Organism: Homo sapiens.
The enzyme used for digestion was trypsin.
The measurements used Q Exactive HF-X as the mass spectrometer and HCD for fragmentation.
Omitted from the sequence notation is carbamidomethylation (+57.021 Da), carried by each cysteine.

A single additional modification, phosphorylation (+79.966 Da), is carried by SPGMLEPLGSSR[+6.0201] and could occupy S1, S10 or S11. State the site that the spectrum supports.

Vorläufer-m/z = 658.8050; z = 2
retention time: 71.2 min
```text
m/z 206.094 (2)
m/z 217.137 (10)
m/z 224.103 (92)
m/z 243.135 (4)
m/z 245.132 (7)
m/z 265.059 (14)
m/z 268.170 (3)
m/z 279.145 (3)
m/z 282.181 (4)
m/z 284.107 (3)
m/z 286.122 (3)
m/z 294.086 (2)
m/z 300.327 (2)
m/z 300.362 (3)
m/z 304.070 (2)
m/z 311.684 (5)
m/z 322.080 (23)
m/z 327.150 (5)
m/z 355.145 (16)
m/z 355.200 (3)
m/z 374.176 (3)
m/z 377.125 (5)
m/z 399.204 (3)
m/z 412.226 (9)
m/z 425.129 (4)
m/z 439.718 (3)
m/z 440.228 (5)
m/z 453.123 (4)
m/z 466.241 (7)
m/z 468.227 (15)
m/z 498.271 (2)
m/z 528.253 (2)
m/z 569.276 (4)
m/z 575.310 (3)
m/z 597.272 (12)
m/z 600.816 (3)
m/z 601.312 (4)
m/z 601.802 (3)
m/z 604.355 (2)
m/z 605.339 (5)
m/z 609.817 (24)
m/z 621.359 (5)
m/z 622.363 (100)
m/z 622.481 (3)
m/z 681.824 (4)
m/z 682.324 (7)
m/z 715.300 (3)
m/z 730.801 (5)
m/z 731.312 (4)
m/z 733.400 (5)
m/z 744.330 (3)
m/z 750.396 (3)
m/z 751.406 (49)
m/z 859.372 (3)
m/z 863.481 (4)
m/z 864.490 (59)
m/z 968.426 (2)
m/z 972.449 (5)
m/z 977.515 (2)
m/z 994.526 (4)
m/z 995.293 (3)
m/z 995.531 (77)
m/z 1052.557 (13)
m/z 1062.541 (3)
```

S1 carries the modification: S[+79.9663]PGMLEPLGSSR[+6.0201]. y6 at 622.363, y8 at 864.490 and y9 at 995.531 can be matched with the modification on S1, but not with it on S10. On the basis of y6 at 622.363, y8 at 864.490 and y9 at 995.531, the site that fits is S1, not S11.

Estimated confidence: very strong
Annotation: 268.170 (y2 +SR[+6.0201]); 355.200 (y3 +S); 412.226 (y4 +G); 622.363 (y6 +PL); 311.684 (y6++); 751.406 (y7 +E); 864.490 (y8 +L); 995.531 (y9 +M); 498.271 (y9++); 1052.557 (y10 +G); 575.310 (y11++ +P); 265.059 (b2 +S[+79.9663]P); 322.080 (b3 +G); 453.123 (b4 +M); 604.355 (y6-H2O); 605.339 (y6-NH3); 733.400 (y7-H2O); 977.515 (y9-H2O); 224.103 (b3-H3PO4); 304.070 (b3-H2O); 355.145 (b4-H3PO4); 468.227 (b5-H3PO4); 597.272 (b6-H3PO4); 294.086 (a3); 425.129 (a4); 609.817 (p-H3PO4++); 217.137 (internal-ML-CO); 243.135 (internal-LE); 245.132 (internal-ML); 286.122 (internal-PGM); 374.176 (internal-MLE); 399.204 (internal-PGML); 528.253 (internal-PGMLE)